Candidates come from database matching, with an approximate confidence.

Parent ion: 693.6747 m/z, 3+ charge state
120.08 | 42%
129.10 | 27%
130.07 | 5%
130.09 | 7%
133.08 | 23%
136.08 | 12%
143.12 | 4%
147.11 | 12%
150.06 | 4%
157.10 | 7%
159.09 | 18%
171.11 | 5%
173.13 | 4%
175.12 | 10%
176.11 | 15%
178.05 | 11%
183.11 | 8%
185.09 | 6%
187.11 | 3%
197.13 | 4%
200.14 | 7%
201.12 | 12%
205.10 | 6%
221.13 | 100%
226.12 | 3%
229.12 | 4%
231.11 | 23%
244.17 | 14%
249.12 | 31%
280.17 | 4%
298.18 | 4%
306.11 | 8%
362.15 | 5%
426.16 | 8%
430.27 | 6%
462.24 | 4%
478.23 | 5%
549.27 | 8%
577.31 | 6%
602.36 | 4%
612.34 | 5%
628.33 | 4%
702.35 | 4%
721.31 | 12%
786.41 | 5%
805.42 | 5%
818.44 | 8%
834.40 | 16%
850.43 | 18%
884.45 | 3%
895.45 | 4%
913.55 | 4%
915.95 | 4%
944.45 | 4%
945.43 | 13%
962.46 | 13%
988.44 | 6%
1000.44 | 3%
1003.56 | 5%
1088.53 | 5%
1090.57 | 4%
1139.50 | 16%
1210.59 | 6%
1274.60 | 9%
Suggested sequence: FTMPSLKGEGPELDVSM[Oxidation]PK 99%
PTMs: oxidation on M17
Calculated monoisotopic mass: 2078.0064 Da
Error: -2.0 ppm
Cleavages seen: 9 of 18
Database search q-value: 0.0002
Neutral mass: 2078.002 Da
Residues the ladder does not order: F1-T2, P4-K7, G8-E9, G10-E12, L13-D14, S16-M17
Assigned peaks:
120.08 | 42% <imm. F>
129.10 | 27% <y1-H2O>
130.07 | 5% <?>
130.09 | 7% <y1-NH3>
133.08 | 23% <?>
136.08 | 12% <?>
143.12 | 4% <?>
147.11 | 12% <y1>
150.06 | 4% <?>
157.10 | 7% <int. PS-CO>
159.09 | 18% <?>
171.11 | 5% <?>
173.13 | 4% <int. SL-CO>
175.12 | 10% <?>
176.11 | 15% <?>
178.05 | 11% <?>
183.11 | 8% <int. SL-H2O>
185.09 | 6% <int. PS>
187.11 | 3% <int. VS>
197.13 | 4% <?>
200.14 | 7% <?>
201.12 | 12% <int. SL>
205.10 | 6% <?>
221.13 | 100% <a2>
226.12 | 3% <?>
229.12 | 4% <int. LD>
231.11 | 23% <b2-H2O>
244.17 | 14% <y2>
249.12 | 31% <b2>
280.17 | 4% <int. PSL-H2O>
298.18 | 4% <int. PSL>
306.11 | 8% <?>
362.15 | 5% <b3-H2O>
426.16 | 8% <?>
430.27 | 6% <?>
462.24 | 4% <?>
478.23 | 5% <y4>
549.27 | 8% <?>
577.31 | 6% <y5>
602.36 | 4% <?>
612.34 | 5% <int. PSLKGE>
628.33 | 4% <y6-CH4SO>
702.35 | 4% <?>
721.31 | 12% <?>
786.41 | 5% <?>
805.42 | 5% <b7>
818.44 | 8% <y16-CH4SO²⁺>
834.40 | 16% <?>
850.43 | 18% <y16²⁺>
884.45 | 3% <?>
895.45 | 4% <?>
913.55 | 4% <?>
915.95 | 4% <y17²⁺>
944.45 | 4% <?>
945.43 | 13% <?>
962.46 | 13% <?>
988.44 | 6% <?>
1000.44 | 3% <?>
1003.56 | 5% <?>
1088.53 | 5% <y10>
1090.57 | 4% <?>
1139.50 | 16% <?>
1210.59 | 6% <y12-CH4SO>
1274.60 | 9% <b12>

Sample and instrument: Recorded for this sample: strain: H9c2. Digestion enzyme: trypsin. Fragmentation | HCD.